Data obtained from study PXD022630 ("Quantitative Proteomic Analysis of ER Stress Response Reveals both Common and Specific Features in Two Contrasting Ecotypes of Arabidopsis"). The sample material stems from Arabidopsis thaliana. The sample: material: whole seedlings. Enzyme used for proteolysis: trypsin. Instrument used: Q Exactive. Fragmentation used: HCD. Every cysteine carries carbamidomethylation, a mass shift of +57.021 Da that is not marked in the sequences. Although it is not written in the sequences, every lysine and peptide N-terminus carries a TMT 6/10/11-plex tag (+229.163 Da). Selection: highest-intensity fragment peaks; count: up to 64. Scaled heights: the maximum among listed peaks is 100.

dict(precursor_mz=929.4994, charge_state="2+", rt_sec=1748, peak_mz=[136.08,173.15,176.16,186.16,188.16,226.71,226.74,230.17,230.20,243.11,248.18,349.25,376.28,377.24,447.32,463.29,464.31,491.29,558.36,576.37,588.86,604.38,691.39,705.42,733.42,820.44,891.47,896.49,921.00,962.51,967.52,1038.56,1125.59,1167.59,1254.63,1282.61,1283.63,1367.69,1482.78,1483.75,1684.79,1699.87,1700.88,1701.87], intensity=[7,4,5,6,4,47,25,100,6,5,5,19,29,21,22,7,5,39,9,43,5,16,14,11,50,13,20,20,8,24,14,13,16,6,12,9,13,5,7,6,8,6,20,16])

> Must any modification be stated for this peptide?
Modifications to report: none.

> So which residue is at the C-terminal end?
That is lysine (K).

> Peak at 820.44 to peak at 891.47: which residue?
Measured gap 71.03 versus residue mass 71.04: a match to alanine (A).

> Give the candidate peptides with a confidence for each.
FNLEYAAEDEAK
Estimated confidence: confident

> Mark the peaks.
230.17: cleaved tag
733.42: b4
576.37: y3
491.29: b2
376.28: y1
962.51: y7
447.32: y2
377.24: b1
891.47: y6
896.49: b5
349.25: a1
604.38: b3
1125.59: y8
691.39: y4
967.52: b6
820.44: y5
1038.56: b7
1283.63: b9 isotope
1254.63: y9
705.42: a4
1282.61: b9
558.36: y3-H2O
921.00: p-NH3++
463.29: a2
136.08: imm. Y
1167.59: b8
1367.69: y10

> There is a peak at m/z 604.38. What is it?
The ion b3 gives the peak at m/z 604.38; it corresponds to the first 3 residues (FNL), charge 1+.

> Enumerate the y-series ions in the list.
y1, y2, y3, y4, y5, y6, y7, y8, y9 and y10.

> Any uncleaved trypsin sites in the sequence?
Missed sites: 0.

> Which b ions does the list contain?
b1, b2, b3, b4, b5, b6, b7, b8 and b9.